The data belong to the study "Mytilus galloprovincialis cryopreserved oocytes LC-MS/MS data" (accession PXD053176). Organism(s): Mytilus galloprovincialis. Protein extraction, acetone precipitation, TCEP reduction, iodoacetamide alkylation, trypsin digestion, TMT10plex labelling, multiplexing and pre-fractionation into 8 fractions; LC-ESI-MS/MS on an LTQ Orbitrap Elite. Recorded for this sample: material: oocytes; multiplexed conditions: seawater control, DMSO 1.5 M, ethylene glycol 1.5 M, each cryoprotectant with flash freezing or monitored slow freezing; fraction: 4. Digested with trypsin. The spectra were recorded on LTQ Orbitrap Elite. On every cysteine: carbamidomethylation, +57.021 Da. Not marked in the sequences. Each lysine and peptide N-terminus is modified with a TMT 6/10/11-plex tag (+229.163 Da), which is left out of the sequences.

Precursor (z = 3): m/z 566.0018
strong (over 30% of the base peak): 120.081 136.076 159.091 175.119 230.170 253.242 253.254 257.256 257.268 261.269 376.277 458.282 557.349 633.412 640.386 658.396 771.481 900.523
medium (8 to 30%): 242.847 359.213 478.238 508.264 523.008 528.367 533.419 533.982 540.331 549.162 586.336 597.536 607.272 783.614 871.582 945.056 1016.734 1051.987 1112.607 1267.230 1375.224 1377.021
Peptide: EVVTLEYGSIK
Reliability: 99%
Calculated mass: 1694.9860 Da | Mass error: -1.5 ppm | Explained intensity: 36% | Bond coverage: 8 of 10 | Protein match: DUF268 domain-containing protein (MGAL_10B052326, A0A8B6CV75) | Protein's organism: Mytilus galloprovincialis | Precursor neutral mass: 1694.984 Da
Fragment matches:
  136.076 Imm-Y
  230.170 cleaved tag
  359.213 b1
  376.277 y1
  458.282 b2
  557.349 b3
  633.412 y4
  640.386 b4-H2O
  658.396 b4
  771.481 b5
  900.523 b6